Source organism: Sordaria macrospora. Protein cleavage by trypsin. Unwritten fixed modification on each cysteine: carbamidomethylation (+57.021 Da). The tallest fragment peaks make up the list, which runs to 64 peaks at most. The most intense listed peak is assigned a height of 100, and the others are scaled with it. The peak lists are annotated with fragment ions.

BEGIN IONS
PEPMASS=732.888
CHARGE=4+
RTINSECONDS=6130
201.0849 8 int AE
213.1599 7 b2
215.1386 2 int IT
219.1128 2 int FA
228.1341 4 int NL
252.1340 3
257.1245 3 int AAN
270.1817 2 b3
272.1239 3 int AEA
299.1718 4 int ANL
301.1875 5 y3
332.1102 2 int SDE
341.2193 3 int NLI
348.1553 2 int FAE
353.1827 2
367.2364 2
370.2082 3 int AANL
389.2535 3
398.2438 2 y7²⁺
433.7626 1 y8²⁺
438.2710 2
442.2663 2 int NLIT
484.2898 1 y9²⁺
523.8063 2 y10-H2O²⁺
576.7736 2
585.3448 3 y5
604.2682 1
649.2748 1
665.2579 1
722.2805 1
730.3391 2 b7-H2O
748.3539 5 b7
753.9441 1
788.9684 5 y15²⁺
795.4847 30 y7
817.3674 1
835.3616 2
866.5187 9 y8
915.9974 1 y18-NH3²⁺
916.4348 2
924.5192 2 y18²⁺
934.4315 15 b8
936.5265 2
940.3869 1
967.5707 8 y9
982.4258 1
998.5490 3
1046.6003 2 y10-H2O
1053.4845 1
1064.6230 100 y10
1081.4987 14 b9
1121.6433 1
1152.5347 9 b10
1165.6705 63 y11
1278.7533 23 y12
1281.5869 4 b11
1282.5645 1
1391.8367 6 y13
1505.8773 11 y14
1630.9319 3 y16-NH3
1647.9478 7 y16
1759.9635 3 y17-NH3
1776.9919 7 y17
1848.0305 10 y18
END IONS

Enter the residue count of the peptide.
Number of residues: 27.

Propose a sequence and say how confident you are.
VLGFSDEWFAEAANLITPTAPIRQPGK (near certain, 99%)